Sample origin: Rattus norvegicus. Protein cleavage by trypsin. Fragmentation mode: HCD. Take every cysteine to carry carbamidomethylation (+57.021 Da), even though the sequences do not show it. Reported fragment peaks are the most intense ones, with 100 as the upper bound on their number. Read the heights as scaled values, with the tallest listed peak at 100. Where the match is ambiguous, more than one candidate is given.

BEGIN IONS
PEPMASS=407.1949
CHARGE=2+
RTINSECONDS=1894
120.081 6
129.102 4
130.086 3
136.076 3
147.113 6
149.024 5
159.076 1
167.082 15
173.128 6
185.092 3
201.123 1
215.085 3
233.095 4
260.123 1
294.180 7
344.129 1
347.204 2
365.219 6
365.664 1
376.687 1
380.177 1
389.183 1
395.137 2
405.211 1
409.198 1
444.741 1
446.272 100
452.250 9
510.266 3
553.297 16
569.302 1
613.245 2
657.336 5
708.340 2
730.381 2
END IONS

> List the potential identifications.
EMTSAFK
Reliability: 99%

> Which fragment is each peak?
553.30 = y5, 452.25 = y4, 294.18 = y2, 147.11 = y1, 120.08 = imm. F, 365.22 = y3, 233.10 = a2, 129.10 = y1-H2O, 130.09 = y1-NH3, 344.13 = b3-H2O, 260.12 = internal TSA